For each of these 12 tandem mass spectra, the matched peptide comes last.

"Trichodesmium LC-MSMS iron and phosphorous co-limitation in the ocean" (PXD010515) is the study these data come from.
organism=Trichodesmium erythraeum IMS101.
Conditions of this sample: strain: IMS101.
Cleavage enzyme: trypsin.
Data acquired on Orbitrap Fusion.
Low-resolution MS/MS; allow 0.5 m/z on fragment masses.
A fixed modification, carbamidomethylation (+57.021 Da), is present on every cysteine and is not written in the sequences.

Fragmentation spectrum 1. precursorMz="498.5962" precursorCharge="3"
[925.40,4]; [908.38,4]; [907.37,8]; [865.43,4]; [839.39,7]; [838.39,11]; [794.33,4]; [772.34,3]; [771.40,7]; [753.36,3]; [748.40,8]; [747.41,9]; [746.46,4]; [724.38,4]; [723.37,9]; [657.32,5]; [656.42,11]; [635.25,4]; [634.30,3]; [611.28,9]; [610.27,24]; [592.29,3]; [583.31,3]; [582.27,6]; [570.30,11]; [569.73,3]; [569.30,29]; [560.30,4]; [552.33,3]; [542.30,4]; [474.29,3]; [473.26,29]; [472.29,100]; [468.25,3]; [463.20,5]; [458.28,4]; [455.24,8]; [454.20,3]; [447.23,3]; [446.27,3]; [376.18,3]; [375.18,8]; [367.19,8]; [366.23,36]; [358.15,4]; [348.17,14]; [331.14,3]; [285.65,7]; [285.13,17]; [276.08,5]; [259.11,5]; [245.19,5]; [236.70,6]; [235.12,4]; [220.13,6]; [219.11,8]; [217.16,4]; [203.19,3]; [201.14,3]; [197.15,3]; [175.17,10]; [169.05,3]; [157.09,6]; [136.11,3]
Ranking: {"DLHPFIDSPPVTR": "99%"}
Elemental formula: C68H104N18O20 | Calculated mass: 1492.7674 Da | Backbone bonds with an ion: 9 of 12 | Source protein: Uncharacterized AAA domain-containing protein ycf46 (Tery_1047, Q117A5)
Peak labels: 472.29: y4; 366.23: b3; 569.30: y5; 473.26: y4 iso1; 610.27: b5; 285.13: y5(2+); 348.17: b3-H2O; 656.42: y6; 838.39: b7; 175.17: y1; 723.37: b6; 611.28: b5 iso1; 367.19: b3 iso1; 375.18: y3; 771.40: y7; 839.39: b7 iso1; 157.09: y1-H2O; 276.08: y2; 657.32: y6 iso1; 259.11: y2-NH3; 925.40: b8; 560.30: b10(2+); 724.38: b6 iso1; 201.14: a2; 552.33: y5-NH3; 592.29: b5-H2O; 772.34: y7 iso1

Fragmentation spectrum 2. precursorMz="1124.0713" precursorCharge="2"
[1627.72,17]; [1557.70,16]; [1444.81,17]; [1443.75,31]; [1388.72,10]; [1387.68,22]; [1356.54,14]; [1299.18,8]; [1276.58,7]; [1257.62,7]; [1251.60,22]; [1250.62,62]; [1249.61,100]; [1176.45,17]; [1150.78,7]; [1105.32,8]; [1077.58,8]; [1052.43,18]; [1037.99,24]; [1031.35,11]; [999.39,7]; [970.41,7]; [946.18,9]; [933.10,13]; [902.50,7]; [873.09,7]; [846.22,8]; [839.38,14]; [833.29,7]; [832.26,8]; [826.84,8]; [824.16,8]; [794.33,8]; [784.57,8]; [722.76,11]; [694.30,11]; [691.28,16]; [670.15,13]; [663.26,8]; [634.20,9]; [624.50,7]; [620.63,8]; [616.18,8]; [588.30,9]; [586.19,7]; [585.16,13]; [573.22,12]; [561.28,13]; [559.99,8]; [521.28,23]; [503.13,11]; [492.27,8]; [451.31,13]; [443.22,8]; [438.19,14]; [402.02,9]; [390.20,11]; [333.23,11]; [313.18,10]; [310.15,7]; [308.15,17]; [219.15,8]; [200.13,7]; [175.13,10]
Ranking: {"FCIQAAIGHPLTVYGTGGQTR": "90%"}
Elemental formula: C99H155N29O29S | Calculated mass: 2246.1266 Da | Backbone bonds with an ion: 8 of 20 | Source protein: UDP-sulfoquinovose synthase (Tery_0398, Q119G0)
Peak labels: 1249.61: y12; 1250.62: y12 iso1; 1443.75: y14; 521.28: a4; 1444.81: y14 iso1; 1627.72: y16; 308.15: b2; 691.28: b6; 839.38: y8; 694.30: y13(2+); 175.13: y1; 663.26: a6; 443.22: y4-H2O; 1077.58: b10-H2O

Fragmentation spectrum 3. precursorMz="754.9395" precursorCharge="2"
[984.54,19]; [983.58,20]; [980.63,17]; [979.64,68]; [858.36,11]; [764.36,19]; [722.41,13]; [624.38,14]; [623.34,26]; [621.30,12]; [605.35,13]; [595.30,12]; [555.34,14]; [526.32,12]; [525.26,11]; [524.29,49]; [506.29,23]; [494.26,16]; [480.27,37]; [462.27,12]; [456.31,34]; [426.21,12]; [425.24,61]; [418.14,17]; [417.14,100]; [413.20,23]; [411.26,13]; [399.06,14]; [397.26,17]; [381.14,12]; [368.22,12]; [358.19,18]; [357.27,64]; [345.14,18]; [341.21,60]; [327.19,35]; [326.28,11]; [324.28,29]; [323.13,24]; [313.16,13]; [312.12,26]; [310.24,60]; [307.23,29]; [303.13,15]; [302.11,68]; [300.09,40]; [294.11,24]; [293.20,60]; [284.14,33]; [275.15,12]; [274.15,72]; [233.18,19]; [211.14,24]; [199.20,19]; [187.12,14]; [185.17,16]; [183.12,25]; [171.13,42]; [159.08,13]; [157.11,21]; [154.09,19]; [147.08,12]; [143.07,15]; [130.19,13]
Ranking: {"DWDLPTILVVPIK": "99%"}
Elemental formula: C73H117N15O19 | Calculated mass: 1507.8650 Da | Backbone bonds with an ion: 7 of 12 | Source protein: ATP-dependent dethiobiotin synthetase BioD (bioD, Q114H6)
Peak labels: 417.14: b3; 274.15: a2; 302.11: b2; 979.64: y9; 357.27: y3; 456.31: y4; 284.14: b2-H2O; 358.19: y3 iso1; 418.14: b3 iso1; 980.63: y9 iso1; 555.34: y5; 399.06: b3-H2O; 159.08: Imm-W; 147.08: y1

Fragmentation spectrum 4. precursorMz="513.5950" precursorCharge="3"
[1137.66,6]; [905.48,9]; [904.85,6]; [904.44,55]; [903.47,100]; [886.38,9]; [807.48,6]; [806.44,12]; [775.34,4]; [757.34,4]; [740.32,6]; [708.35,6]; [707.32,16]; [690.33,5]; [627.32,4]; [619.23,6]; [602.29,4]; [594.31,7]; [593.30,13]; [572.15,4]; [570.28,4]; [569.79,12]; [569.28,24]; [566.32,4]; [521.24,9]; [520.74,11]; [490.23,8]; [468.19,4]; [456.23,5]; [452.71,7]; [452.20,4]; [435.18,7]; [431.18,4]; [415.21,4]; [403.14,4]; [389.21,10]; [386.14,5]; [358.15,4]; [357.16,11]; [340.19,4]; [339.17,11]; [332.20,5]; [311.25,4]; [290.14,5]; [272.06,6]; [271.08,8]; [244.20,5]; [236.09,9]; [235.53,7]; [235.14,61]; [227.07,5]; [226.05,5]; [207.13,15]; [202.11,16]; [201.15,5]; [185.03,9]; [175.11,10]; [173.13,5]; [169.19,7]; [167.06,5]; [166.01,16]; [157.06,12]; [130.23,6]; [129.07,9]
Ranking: {"SNSIPHPVNGFGGGAK": "99%"}
Elemental formula: C67H103N21O21 | Calculated mass: 1537.7637 Da | Backbone bonds with an ion: 9 of 15 | Source protein: Small ribosomal subunit protein uS5 (rpsE, Q110C3)
Peak labels: 903.47: y10; 904.44: y10 iso1; 569.28: y12(2+); 707.32: y8; 202.11: b2; 593.30: y7; 806.44: y9; 520.74: y11(2+); 389.21: y5; 185.03: b2-NH3; 129.07: y1-H2O; 271.08: b3-H2O; 1137.66: y12; 708.35: y8 iso1; 619.23: b6-NH3; 807.48: y9 iso1; 201.15: y2-NH3; 332.20: y4; 690.33: y8-NH3; 452.20: y10(2+)

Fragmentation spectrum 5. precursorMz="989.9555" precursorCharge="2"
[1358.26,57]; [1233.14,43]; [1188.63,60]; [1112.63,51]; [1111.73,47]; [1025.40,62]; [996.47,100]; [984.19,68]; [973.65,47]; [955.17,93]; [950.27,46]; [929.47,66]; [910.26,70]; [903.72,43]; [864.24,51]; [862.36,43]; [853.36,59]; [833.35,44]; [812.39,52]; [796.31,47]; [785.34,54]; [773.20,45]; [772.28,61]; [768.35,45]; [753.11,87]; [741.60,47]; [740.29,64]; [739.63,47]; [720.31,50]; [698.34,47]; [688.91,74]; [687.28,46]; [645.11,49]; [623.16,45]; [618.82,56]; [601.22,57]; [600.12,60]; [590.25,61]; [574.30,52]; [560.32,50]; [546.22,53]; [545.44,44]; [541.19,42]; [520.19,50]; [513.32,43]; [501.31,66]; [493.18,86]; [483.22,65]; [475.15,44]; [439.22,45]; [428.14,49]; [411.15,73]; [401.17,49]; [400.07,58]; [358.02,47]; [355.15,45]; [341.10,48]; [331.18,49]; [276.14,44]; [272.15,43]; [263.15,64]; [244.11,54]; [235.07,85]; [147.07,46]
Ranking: {"DFFTLENYSNSSENLAK": "99%"}
Elemental formula: C87H127N21O32 | Calculated mass: 1977.8956 Da | Backbone bonds with an ion: 7 of 16 | Source protein: Glutamine-dependent NAD(+) synthetase (nadE, Q113T9)
Peak labels: 493.18: b4-H2O; 235.07: a2; 263.15: b2; 785.34: y14(2+); 574.30: y5; 1112.63: y10; 331.18: y3; 147.07: y1; 862.36: y8

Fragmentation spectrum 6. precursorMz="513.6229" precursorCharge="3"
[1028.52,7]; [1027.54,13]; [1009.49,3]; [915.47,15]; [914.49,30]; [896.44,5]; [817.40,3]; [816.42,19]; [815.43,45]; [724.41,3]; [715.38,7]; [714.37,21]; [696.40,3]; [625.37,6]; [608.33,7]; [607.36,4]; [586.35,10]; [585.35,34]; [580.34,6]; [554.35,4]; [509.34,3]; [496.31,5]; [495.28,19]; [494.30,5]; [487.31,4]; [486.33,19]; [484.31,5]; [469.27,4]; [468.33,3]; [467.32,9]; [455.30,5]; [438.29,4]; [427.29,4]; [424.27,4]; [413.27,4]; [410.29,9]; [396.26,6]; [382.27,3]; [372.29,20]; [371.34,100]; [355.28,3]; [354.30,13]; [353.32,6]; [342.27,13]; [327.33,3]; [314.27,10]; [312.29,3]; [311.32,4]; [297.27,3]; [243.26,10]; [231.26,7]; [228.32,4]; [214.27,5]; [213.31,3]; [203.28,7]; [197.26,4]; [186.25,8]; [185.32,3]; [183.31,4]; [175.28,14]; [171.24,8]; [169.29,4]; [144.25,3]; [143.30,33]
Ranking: {"GLGANVIVTEVDPVR": "99%"}
Elemental formula: C67H115N19O22 | Calculated mass: 1537.8464 Da | Backbone bonds with an ion: 10 of 14 | Source protein: Adenosylhomocysteinase (ahcY, Q111K6)
Peak labels: 371.34: y3; 815.43: y7; 585.35: y5; 143.30: a2; 914.49: y8; 714.37: y6; 372.29: y3 iso1; 816.42: y7 iso1; 495.28: b6-NH3; 486.33: y4; 915.47: y8 iso1; 175.28: y1; 1027.54: y9; 586.35: y5 iso1; 171.24: b2; 608.33: b7-NH3; 715.38: y6 iso1; 1028.52: y9 iso1; 625.37: b7; 396.26: b5-NH3; 496.31: b6-NH3 iso1; 494.30: b6-H2O; 484.31: a6; 607.36: b7-H2O; 487.31: y4 iso1; 413.27: b5; 696.40: y6-H2O; 724.41: b8

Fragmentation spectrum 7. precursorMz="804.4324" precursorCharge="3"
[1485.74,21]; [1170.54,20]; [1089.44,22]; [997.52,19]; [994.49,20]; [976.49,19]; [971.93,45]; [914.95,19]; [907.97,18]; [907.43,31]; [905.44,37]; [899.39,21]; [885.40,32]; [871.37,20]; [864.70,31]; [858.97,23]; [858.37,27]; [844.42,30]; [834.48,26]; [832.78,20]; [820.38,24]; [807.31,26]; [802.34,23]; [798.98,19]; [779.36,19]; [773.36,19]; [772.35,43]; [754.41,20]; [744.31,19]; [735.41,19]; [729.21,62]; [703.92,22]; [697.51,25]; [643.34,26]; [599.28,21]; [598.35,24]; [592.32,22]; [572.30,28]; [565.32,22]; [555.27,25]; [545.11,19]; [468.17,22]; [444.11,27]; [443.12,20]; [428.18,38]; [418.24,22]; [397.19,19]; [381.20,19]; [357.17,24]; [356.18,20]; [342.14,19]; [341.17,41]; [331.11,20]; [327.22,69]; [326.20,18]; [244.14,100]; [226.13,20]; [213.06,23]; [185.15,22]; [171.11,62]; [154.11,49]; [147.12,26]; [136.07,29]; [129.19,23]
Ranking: {"KSENIAEILEEGTYHVQILPK": "99%"}
Elemental formula: C108H175N27O35 | Calculated mass: 2410.2744 Da | Backbone bonds with an ion: 12 of 20 | Source protein: Peptidase-like (Tery_1974, Q113U9)
Peak labels: 244.14: y2; 327.22: b3-H2O; 971.93: b17(2+); 772.35: b7; 885.40: b8; 907.43: b16(2+); 136.07: Imm-Y; 572.30: b5; 858.37: b15(2+); 834.48: y7; 147.12: y1; 643.34: b6; 555.27: b5-NH3 or b10-H2O(2+); 697.51: y6; 357.17: y3; 820.38: y14(2+); 598.35: y5; 443.12: b8(2+); 754.41: b7-H2O; 226.13: y2-H2O; 773.36: b7 iso1; 997.52: y8

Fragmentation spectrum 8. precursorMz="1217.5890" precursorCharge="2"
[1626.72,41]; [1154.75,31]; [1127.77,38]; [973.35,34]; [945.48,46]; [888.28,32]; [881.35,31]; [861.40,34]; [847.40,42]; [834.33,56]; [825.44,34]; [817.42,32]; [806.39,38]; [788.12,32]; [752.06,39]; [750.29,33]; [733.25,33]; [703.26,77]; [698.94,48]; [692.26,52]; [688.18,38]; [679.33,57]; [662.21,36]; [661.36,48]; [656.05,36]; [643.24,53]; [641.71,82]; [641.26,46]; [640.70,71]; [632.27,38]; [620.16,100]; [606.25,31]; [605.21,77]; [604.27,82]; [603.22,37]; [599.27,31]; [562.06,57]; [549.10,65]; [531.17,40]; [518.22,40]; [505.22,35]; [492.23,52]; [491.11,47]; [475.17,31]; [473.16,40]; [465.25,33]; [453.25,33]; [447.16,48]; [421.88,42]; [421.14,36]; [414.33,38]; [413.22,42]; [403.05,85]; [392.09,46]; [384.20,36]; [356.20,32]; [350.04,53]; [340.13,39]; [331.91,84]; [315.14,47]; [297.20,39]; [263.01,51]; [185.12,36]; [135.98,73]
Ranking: {"DM[+15.9949]SAQALTEYTALLDYVINSLS": "90%"}
Elemental formula: C106H168N24O39S | Calculated mass: 2433.1621 Da | Backbone bonds with an ion: 8 of 21 | Source protein: Phycobilisome protein (Tery_0996, Q117F0)
Peak labels: 620.16: b6; 403.05: b4-H2O; 135.98: Imm-Y; 549.10: b5; 834.33: b8; 350.04: b3; 263.01: b2; 531.17: b5-H2O; 632.27: y6; 421.14: b4; 733.25: b7

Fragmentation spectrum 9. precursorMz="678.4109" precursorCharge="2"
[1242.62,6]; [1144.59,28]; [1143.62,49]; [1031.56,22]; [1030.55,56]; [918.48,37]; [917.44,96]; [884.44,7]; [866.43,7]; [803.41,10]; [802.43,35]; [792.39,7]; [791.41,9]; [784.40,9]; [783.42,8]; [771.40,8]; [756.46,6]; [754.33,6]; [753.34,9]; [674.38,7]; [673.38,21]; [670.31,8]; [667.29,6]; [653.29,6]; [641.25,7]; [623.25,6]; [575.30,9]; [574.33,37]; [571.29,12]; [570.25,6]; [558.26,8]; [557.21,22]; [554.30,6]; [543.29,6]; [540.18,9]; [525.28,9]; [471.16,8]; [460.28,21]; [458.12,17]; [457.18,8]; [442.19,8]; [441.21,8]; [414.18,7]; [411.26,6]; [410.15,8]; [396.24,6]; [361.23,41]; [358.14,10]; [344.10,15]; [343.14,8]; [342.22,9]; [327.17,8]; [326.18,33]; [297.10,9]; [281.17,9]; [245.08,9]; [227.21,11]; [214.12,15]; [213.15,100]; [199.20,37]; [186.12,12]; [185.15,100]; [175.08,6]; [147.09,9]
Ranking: {"LVLLDEVNVTLK": "99%"}
Elemental formula: C62H110N14O19 | Calculated mass: 1354.8072 Da | Backbone bonds with an ion: 10 of 11 | Source protein: Cob(I)yrinic acid a,c-diamide adenosyltransferase (Tery_0786, Q117W8)
Peak labels: 185.15: a2; 213.15: b2; 917.44: y8; 1030.55: y9; 1143.62: y10; 361.23: y3; 574.33: y5; 918.48: y8 iso1; 802.43: y7; 326.18: b3; 1144.59: y10 iso1; 1031.56: y9 iso1; 557.21: y5-NH3; 673.38: y6; 460.28: y4; 344.10: y3-NH3; 803.41: y7 iso1; 147.09: y1; 784.40: y7-H2O; 575.30: y5 iso1; 442.19: y4-H2O; 558.26: y5-NH3 iso1; 674.38: y6 iso1; 554.30: b5; 1242.62: y11

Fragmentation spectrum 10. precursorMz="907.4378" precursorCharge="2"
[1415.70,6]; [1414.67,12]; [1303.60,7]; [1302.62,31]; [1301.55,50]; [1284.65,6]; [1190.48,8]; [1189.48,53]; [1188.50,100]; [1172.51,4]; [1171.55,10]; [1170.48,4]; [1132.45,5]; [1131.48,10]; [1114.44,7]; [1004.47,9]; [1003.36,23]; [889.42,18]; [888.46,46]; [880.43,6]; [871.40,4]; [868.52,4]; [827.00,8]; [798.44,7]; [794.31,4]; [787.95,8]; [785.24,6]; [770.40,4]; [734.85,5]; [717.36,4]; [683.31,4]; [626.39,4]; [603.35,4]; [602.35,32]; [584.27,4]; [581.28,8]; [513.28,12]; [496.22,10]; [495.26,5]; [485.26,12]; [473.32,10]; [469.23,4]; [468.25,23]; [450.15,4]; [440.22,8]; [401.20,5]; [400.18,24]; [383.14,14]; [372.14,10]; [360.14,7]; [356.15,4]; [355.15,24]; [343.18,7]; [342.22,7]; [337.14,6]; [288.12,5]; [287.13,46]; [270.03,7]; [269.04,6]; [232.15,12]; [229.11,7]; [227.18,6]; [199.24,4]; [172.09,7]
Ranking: {"GNDLLLGQDGNDELQGR": "99%"}
Elemental formula: C73H120N24O30 | Calculated mass: 1812.8602 Da | Backbone bonds with an ion: 13 of 16 | Source protein: glycerophosphodiester phosphodiesterase (Tery_2777, Q110W5)
Peak labels: 1188.50: y11; 1189.48: y11 iso1; 1301.55: y12; 888.46: y8; 287.13: b3; 602.35: y5; 1302.62: y12 iso1; 400.18: b4; 1003.36: y9; 889.42: y8 iso1; 383.14: b4-NH3; 232.15: y2; 513.28: b5; 485.26: a5; 1414.67: y13; 1171.55: y11-NH3; 1131.48: y10; 372.14: a4; 473.32: y4; 496.22: b5-NH3; 1004.47: y9 iso1; 360.14: y3; 343.18: y3-NH3; 1114.44: y10-NH3; 342.22: y3-H2O; 270.03: b3-NH3; 172.09: b2; 1284.65: y12-NH3; 1415.70: y13 iso1; 269.04: b3-H2O; 1132.45: y10 iso1; 401.20: b4 iso1; 495.26: b5-H2O; 626.39: b6; 584.27: y5-H2O; 603.35: y5 iso1; 871.40: y8-NH3; 1172.51: y11-NH3 iso1; 683.31: b7; 717.36: y6; 1170.48: y11-H2O

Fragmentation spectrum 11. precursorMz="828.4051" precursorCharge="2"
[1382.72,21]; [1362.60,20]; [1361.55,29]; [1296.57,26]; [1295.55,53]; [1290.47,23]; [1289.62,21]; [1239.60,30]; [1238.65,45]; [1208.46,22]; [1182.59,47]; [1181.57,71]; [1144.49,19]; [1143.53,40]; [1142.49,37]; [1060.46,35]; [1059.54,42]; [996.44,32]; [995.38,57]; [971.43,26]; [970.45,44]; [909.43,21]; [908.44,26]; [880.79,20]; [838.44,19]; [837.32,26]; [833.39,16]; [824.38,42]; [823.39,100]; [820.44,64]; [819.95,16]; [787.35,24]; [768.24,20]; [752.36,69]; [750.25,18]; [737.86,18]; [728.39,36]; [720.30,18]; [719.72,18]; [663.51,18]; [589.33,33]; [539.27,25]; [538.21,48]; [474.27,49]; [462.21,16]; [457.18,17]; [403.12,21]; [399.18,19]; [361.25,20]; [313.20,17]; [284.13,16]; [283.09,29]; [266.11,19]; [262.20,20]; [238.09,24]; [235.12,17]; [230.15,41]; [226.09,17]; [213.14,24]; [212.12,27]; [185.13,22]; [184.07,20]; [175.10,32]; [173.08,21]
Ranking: {"ATTSGGPNFAYDLVSR": "99%"}
Elemental formula: C72H110N20O25 | Calculated mass: 1654.7951 Da | Backbone bonds with an ion: 11 of 15 | Source protein: AMP-dependent synthetase and ligase (Tery_3181, Q10ZL8)
Peak labels: 823.39: y7; 1181.57: y10; 752.36: y6; 1295.55: y12 or b13; 474.27: y4; 1182.59: y10 iso1; 1238.65: y11; 970.45: y8; 824.38: y7 iso1; 589.33: y5; 175.10: y1; 1239.60: y11 iso1; 971.43: y8 iso1; 173.08: b2; 1382.72: y13; 262.20: y2; 361.25: y3 or b4; 457.18: b6-H2O; 833.39: b9

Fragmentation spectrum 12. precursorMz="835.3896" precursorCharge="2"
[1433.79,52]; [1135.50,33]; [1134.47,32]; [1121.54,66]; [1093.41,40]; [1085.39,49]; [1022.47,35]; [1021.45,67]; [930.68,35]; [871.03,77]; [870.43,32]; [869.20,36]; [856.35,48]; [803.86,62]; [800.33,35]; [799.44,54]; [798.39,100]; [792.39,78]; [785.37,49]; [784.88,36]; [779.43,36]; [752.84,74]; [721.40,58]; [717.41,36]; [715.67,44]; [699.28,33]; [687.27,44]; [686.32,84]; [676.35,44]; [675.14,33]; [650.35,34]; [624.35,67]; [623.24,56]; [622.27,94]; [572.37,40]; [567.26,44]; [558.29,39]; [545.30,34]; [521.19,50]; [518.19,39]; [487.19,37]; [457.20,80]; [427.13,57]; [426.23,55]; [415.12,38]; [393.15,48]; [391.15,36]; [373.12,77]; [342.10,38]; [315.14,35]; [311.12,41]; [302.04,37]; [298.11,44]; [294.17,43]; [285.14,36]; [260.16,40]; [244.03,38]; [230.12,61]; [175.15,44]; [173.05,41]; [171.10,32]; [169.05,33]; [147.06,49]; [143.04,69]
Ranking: {"VAGDELNDAVTQYM[+15.9949]K": "99%"}
Elemental formula: C70H112N18O27S | Calculated mass: 1668.7665 Da | Backbone bonds with an ion: 9 of 14 | Source protein: Cell shape-determining protein MreB (mreB, Q116R2)
Peak labels: 686.32: y5; 457.20: y3; 143.04: a2; 785.37: y6; 147.06: y1; 1085.39: y9; 856.35: y7; 567.26: y4-H2O or b6-H2O; 687.27: y5 iso1; 294.17: y2; 699.28: b7; 171.10: b2